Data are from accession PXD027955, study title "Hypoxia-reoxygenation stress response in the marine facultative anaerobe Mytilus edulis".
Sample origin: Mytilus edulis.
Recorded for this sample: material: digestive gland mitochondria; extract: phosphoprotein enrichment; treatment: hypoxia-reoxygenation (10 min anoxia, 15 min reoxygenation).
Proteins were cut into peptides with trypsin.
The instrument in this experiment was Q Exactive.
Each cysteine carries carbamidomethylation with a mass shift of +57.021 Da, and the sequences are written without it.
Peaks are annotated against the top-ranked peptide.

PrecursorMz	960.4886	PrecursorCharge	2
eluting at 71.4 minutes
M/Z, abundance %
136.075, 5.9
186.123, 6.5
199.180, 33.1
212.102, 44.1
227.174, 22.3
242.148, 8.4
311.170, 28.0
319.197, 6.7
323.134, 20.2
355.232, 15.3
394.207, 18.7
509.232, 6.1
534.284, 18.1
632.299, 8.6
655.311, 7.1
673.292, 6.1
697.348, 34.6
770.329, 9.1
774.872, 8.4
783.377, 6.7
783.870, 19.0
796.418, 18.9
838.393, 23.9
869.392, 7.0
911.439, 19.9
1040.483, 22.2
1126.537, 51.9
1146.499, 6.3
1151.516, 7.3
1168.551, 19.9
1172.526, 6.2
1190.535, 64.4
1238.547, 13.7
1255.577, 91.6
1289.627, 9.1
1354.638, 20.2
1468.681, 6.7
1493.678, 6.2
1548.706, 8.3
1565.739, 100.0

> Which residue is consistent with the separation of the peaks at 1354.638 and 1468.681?
The observed gap, 114.043, agrees with the residue mass of asparagine (N), 114.043.

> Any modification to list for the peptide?
No modification to report.

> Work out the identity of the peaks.
136.075 is imm. Y | 199.180 is a2 | 212.102 is internal PN | 227.174 is b2 | 242.148 is internal LQ | 311.170 is internal PNV | 319.197 is y3 | 355.232 is b3 | 534.284 is y5 | 697.348 is y6 | 774.872 is y14-NH3^2 | 783.377 is y14^2 | 796.418 is y7 | 838.393 is y15-H2O^2 | 911.439 is y8 | 1040.483 is y9 | 1151.516 is y10-NH3 | 1168.551 is y10 | 1238.547 is y11-NH3 | 1255.577 is y11 | 1354.638 is y12 | 1468.681 is y13 | 1548.706 is y14-NH3 | 1565.739 is y14

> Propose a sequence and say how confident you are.
- ILQPNVSQEDVYNTTAK (prob. 99%)

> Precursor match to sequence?
The calculated m/z comes out at 960.4891, for an error of -0.5 ppm.

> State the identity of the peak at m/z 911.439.
m/z 911.439 represents y8, namely the last 8 residues (DVYNTTAK), charge 1+.